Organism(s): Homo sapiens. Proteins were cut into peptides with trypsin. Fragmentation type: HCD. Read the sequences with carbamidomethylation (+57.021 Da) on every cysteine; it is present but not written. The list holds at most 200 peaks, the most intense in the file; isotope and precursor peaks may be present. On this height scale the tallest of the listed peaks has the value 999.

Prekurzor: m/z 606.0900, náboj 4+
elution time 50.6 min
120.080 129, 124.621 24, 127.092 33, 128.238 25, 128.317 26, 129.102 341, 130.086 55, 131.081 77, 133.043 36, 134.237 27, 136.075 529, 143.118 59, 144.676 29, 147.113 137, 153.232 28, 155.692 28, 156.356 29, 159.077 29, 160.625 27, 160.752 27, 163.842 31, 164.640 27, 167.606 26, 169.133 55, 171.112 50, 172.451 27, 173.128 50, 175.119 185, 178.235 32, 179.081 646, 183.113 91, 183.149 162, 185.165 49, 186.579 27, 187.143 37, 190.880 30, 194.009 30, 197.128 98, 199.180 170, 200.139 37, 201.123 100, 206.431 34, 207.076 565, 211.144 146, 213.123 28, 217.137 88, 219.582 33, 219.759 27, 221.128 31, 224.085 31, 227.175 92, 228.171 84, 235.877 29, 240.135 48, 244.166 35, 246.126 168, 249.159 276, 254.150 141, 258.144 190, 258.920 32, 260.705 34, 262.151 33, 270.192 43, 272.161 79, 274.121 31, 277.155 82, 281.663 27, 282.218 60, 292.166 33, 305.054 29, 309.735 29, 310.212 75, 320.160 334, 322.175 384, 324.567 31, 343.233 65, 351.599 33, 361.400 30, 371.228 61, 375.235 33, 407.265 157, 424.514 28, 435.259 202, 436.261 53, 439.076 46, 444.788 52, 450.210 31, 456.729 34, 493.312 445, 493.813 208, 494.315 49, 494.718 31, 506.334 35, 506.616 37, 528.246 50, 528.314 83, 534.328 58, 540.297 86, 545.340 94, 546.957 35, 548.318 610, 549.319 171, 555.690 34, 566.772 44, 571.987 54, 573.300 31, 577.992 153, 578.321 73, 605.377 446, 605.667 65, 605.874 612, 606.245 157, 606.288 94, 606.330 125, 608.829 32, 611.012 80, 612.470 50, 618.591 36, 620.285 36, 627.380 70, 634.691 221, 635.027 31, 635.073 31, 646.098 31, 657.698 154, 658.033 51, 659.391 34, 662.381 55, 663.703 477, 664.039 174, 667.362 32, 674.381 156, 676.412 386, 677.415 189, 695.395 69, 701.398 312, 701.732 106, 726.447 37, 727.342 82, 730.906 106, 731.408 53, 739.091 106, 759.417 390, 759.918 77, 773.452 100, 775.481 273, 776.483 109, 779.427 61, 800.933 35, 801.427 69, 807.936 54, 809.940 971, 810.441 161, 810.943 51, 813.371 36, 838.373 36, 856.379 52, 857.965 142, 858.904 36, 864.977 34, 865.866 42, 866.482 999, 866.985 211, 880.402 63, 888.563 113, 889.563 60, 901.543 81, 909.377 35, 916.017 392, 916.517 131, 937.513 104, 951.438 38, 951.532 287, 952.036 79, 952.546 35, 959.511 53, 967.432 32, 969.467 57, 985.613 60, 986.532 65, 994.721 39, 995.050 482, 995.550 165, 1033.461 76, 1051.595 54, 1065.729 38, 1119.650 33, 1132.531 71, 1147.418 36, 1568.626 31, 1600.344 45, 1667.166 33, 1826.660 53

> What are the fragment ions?
175.119 is y1; 262.151 is y2; 375.235 is y3; 545.340 is y5; 674.381 is y6; 773.452 is y7; 901.543 is y8; 662.381 is y11^2; 730.906 is y12^2; 759.417 is y13^2; 506.616 is y13^3; 809.940 is y14^2; 540.297 is y14^3; 866.482 is y15^2; 577.992 is y15^3; 916.017 is y16^2; 611.012 is y16^3; 951.532 is y17^2; 634.691 is y17^3; 995.050 is y18^2; 663.703 is y18^3; 1051.595 is y19^2; 701.398 is y19^3; 739.091 is y20^3; 207.076 is b1; 320.160 is b2; 528.314 is y5-17; 800.933 is y14-18^2; 801.427 is y14-17^2; 857.965 is y15-17^2; 986.532 is y18-17^2; 573.300 is b5-18; 179.081 is a1; 292.166 is a2; 131.081 is int SA-28; 143.118 is int AV-28; 159.077 is int SA; 171.112 is int AV; 173.128 is int LS-28; 183.113 is int LS-18; 199.180 is int LL-28; 201.123 is int LS; 227.175 is int LL; 228.171 is int KV; 240.135 is int EK-18; 254.150 is int LSA-18; 258.144 is int EK; 272.161 is int LSA; 371.228 is int LSAV; 136.075 is imm Y; 578.321 is y15^3 iso1; 635.027 is y17^3 iso1; 664.039 is y18^3 iso1; 701.732 is y19^3 iso1; 731.408 is y12^2 iso1; 759.918 is y13^2 iso1; 810.441 is y14^2 iso1; 810.943 is y14^2 iso2; 866.985 is y15^2 iso1; 916.517 is y16^2 iso1; 952.036 is y17^2 iso1; 952.546 is y17^2 iso2; 995.550 is y18^2 iso1

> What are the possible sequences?
(+43.01)-YLLSAVLTGHRHEKVEAVLSR
Probability correct: 0.99